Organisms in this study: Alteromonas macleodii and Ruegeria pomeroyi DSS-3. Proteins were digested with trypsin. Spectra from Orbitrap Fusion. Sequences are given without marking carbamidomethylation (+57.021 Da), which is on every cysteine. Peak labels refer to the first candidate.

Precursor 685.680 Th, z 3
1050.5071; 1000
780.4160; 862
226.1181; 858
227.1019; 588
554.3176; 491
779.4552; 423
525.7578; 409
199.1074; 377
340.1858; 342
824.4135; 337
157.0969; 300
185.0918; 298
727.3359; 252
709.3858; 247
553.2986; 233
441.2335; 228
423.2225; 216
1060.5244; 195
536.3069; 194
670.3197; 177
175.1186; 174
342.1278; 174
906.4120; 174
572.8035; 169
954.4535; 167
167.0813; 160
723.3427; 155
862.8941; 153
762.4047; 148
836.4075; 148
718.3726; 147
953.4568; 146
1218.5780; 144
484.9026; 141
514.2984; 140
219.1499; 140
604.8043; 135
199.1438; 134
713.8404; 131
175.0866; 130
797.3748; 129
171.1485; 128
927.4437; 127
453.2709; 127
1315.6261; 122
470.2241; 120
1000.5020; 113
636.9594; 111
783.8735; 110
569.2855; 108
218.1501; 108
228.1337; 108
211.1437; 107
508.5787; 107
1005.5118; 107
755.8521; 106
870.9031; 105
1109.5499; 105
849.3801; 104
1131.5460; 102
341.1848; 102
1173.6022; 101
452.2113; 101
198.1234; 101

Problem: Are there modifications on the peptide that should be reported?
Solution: No reportable modification.

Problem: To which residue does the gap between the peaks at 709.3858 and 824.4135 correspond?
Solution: Observed difference: 115.0277. Matching residue: aspartate (D). Residue mass: 115.0269.

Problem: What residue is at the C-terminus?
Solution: Lysine, K.

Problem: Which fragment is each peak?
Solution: y_2 = 218.1501 | y_5 = 553.2986 | y_7 = 709.3858 | y_8 = 824.4135 | y_9 = 953.4568 | y_10 = 1050.5071 | y_10^2 = 525.7578 | b_2 = 211.1437 | b_3 = 340.1858 | b_4 = 453.2709 | b_5 = 554.3176 | b_7 = 780.4160 | b_5-H2O = 536.3069 | b_7-H2O = 762.4047 | internal-PED = 342.1278 | internal-PELT = 441.2335 | internal-PEPQ = 452.2113 | y_9 M+1 = 954.4535

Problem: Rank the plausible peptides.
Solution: LPELTPEPQPEDGVTYAAK
Estimated probability: 0.99
Not ruled out: none

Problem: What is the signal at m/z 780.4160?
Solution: That peak, m/z 780.4160, is b_7: the first 7 residues (LPELTPE), charge 1+.

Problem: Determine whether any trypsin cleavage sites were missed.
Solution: No, none.

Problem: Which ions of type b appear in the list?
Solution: b2, b3, b4, b5 and b7.

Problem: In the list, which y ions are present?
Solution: y2, y5, y7, y8, y9 and y10.